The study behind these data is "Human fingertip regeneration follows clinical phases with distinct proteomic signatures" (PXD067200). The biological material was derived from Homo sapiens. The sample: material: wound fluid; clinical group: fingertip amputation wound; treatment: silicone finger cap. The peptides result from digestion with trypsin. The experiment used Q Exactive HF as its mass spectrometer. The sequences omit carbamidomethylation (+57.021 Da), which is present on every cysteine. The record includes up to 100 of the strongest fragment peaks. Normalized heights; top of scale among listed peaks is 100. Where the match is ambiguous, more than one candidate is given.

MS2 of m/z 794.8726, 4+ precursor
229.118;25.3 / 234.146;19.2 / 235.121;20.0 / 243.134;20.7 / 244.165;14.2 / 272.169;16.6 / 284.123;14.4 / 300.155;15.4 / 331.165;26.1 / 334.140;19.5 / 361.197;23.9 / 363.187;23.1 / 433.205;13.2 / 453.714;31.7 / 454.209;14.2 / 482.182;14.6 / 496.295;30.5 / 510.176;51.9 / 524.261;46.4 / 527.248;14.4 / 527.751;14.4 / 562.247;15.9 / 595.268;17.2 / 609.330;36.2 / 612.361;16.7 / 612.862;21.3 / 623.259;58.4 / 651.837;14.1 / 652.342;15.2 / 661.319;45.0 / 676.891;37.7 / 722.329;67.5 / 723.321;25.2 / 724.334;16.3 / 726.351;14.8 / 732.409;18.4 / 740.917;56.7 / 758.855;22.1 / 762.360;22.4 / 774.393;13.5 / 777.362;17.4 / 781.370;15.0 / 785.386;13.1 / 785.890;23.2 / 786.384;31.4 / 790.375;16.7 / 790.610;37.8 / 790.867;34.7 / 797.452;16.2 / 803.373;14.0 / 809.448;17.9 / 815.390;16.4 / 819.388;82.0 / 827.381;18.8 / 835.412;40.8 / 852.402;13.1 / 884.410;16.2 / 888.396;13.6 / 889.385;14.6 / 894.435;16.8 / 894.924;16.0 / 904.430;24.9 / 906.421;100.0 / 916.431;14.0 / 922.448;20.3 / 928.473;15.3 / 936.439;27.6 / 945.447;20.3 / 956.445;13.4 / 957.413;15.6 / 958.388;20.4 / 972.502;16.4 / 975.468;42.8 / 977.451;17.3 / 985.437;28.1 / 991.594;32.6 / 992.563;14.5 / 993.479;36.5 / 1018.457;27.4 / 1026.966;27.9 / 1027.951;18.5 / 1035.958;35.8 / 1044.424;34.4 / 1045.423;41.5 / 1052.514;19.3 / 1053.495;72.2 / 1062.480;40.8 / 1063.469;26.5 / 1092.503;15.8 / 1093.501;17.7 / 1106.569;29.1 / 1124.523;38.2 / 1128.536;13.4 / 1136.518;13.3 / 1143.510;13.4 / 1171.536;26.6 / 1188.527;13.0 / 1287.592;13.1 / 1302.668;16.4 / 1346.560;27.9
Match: CS[+27.9949]PHLVLSALTSDNHGATYAFSGTHYWR, probability 0.60 or [+27.9949]-CSPHLVLSALTSDNHGATYAFSGTHYWR, probability 0.20
Neutral mass: 3175.461 Da
Assignments (best match):
mz,ion
361.197,y2 +WR
524.261,y3 +Y
661.319,y4 +H
331.165,y4++
762.360,y5 +T
819.388,y6 +G
906.421,y7 +S
453.714,y7++
1053.495,y8 +F
527.248,y8++
1124.523,y9 +A
1287.592,y10 +Y
758.855,y13++ +GAT
827.381,y14++ +H
884.410,y15++ +N
985.437,y17++ +SD
1035.958,y18++ +T
1092.503,y19++ +L
1171.536,y21++ +SA
781.370,y21+++
510.176,b4
623.259,b5 +L
722.329,b6 +V
835.412,b7 +L
922.448,b8 +S
993.479,b9 +A
1106.569,b10 +L
894.924,b17++
945.447,b18++ +T
1026.966,b19++ +Y
1062.480,b20++ +A
888.396,y7-H2O
889.385,y7-NH3
904.430,b8-H2O
975.468,b9-H2O
936.439,b18-H2O++
1018.457,b19-NH3++
482.182,a4
595.268,a5
790.375,p-H2O++++
790.610,p-NH3++++
235.121,int(PH)
527.751,y8++ 13C
790.867,p-NH3++++ 13C